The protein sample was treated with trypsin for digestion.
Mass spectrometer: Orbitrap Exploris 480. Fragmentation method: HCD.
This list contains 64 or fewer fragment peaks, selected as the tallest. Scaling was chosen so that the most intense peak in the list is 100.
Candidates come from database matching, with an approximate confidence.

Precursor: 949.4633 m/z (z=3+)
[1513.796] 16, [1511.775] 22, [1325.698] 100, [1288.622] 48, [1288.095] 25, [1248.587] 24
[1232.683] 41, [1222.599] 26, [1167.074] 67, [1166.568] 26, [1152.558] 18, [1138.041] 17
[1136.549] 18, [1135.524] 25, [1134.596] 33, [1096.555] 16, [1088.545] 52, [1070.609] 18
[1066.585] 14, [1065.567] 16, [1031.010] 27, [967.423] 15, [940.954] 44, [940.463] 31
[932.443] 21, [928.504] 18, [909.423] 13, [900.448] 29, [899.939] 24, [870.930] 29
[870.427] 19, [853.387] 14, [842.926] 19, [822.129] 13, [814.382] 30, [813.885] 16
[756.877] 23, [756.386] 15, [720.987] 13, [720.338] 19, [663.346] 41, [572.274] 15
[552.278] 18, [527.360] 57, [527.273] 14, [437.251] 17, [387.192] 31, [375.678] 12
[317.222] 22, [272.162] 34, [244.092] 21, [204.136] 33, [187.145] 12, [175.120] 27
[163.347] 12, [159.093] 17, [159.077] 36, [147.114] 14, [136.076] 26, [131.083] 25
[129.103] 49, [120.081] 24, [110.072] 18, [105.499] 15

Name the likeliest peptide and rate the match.
- SAIDQGVN[Deamidated]YVDTAWPYHGGASEPLLGK: very likely, 95%

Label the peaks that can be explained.
Imm-H at 110.072, y(1)-H2O at 129.103, a(2) at 131.083, Imm-Y at 136.076, y(1) at 147.114, b(2) at 159.077, Imm-W at 159.093, y(2) at 204.136, internal DQ at 244.092, b(3) at 272.162, y(3) at 317.222, b(4) at 387.192, y(5) at 527.360, b(6) at 572.274, y(13) 2+ at 663.346, y(14) 2+ at 756.386, y(17) 2+ at 899.939, y(17) 2+ 13C at 900.448, y(10) at 928.504, y(18)-H2O 2+ at 940.463, y(18)-NH3 2+ at 940.954, y(19) 2+ at 1031.010, y(11) at 1065.567, y(20) 2+ at 1088.545, y(21) 2+ at 1138.041, y(22) 2+ at 1166.568, y(22) 2+ 13C at 1167.074, y(24) 2+ at 1288.095, y(13) at 1325.698, y(14) at 1511.775

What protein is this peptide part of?
Aldo/keto reductase (C3Y92_07475, A0A4P6HKP2, Solidesulfovibrio carbinolicus), residues 41 to 67.